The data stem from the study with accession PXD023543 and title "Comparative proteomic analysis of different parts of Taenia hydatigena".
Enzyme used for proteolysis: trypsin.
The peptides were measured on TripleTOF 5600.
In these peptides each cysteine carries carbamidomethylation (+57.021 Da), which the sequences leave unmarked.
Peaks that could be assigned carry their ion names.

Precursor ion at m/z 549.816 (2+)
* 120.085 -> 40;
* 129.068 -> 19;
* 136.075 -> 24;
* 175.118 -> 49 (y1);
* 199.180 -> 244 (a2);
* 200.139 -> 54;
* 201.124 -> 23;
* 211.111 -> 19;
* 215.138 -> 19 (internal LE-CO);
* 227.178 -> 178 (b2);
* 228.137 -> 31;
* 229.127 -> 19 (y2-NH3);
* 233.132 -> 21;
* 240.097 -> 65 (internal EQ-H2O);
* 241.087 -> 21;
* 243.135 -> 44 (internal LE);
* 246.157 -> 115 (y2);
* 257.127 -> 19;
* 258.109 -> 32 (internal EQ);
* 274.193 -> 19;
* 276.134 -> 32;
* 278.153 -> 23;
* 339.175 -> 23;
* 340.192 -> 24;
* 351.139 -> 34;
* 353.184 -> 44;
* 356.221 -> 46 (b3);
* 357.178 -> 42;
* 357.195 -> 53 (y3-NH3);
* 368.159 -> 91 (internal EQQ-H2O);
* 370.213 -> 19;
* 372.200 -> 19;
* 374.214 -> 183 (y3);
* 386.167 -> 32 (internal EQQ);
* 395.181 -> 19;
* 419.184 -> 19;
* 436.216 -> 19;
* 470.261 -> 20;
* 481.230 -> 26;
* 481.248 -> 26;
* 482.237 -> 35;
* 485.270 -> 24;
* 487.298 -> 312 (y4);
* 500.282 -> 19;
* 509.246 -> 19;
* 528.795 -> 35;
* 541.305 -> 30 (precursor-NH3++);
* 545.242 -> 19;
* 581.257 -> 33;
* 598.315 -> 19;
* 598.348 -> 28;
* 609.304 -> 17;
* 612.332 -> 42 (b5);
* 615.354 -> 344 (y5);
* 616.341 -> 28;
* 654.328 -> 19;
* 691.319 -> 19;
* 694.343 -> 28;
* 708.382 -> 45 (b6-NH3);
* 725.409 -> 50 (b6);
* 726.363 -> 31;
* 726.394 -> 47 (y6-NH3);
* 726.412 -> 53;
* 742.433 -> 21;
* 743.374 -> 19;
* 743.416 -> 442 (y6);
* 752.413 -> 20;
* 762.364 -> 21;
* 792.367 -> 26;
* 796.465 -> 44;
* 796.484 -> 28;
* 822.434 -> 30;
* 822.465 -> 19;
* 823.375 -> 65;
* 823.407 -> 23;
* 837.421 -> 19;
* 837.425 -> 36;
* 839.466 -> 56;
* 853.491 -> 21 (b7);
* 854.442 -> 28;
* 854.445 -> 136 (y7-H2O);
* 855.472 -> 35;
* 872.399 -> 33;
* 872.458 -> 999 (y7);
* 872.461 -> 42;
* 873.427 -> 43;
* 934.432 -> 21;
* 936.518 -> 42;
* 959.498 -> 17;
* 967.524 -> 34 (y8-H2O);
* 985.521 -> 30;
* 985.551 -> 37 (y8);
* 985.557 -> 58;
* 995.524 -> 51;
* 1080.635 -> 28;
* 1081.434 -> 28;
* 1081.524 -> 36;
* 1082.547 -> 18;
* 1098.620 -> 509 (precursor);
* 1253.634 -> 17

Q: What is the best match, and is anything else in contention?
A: LLEQQLQAR
Confidence in the match: confident

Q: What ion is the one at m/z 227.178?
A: m/z 227.178 represents b2, namely the first 2 residues (LL), charge 1+.

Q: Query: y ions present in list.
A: y1, y2, y3, y4, y5, y6, y7 and y8.

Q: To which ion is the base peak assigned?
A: The identity of the m/z 872.458 peak is y7: the last 7 residues (EQQLQAR), charge 1+.